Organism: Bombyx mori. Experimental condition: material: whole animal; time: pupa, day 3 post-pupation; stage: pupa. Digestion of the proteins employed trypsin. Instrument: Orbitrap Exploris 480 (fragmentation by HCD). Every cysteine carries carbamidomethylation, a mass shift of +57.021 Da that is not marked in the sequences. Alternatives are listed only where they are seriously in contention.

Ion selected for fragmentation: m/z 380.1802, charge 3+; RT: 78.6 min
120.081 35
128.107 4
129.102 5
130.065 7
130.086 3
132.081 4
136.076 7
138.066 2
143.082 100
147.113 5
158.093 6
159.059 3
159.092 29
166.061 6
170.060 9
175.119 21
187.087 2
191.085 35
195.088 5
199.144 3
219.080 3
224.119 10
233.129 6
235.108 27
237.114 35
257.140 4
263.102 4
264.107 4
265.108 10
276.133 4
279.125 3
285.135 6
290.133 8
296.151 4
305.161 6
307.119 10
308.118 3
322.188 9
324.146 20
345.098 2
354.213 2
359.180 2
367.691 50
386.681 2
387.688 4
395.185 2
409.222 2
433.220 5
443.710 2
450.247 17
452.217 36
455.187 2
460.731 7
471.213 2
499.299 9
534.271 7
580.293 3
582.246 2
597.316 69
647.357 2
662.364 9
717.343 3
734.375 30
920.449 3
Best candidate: SMWHFQFR, probability 0.99
Mods: none; Elemental formula: C54H71N15O11S; Calculated mass: 1137.5178 Da; Error: +0.8 ppm; Backbone bonds with an ion: 6 of 7; Neutral mass: 1137.519 Da; Residues whose order the peaks leave open: S1-M2
Annotated peaks: immonium F 120.081 | y1-NH3 158.093 | immonium W 159.092 | y1 175.119 | a2 191.085 | b2 219.080 | int(HF-CO) 257.140 | int(FQ) 276.133 | int(HF) 285.135 | int(WH-CO) 296.151 | y2-NH3 305.161 | y2 322.188 | int(WH) 324.146 | y5-NH3^2+ 359.180 | y5^2+ 367.691 | y3-NH3 433.220 | y3 450.247 | y6-NH3^2+ 452.217 | int(MWH) 455.187 | y6^2+ 460.731 | int(WHF) 471.213 | y4-NH3 580.293 | y4 597.316 | y5-NH3 717.343 | y5 734.375 | y6 920.449